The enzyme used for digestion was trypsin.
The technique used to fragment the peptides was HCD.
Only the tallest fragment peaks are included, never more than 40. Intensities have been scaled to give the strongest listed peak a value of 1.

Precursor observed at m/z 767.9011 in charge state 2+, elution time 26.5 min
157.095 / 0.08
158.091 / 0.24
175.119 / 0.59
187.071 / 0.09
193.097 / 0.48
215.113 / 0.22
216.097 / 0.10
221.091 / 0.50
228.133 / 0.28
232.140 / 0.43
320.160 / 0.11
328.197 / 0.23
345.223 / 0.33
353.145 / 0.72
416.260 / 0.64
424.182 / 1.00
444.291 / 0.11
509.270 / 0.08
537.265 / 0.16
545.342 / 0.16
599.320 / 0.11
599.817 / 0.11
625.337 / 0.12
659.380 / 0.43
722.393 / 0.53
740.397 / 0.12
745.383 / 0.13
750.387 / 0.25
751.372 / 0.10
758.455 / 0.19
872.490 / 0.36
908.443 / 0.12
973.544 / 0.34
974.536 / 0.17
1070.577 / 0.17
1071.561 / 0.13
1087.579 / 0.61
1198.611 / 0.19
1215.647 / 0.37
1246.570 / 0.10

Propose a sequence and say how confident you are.
GYVQNTNVNTVIGR [very strong, 99%]

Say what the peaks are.
175.119 is y1, 232.140 is y2, 345.223 is y3, 444.291 is y4, 545.342 is y5, 659.380 is y6, 758.455 is y7, 872.490 is y8, 973.544 is y9, 1087.579 is y10, 1215.647 is y11, 221.091 is b2, 320.160 is b3, 158.091 is y1-NH3, 215.113 is y2-NH3, 328.197 is y3-NH3, 1070.577 is y10-NH3, 1198.611 is y11-NH3, 599.320 is y11-H2O 2+, 599.817 is y11-NH3 2+, 193.097 is a2, 216.097 is int. NT, 228.133 is int. VQ

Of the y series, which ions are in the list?
y1, y2, y3, y4, y5, y6, y7, y8, y9, y10 and y11.

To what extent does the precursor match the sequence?
Expected m/z 767.9023; deviation -1.5 ppm.

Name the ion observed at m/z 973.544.
Peak at m/z 973.544, assigned y9: the last 9 residues (TNVNTVIGR), charge 1+.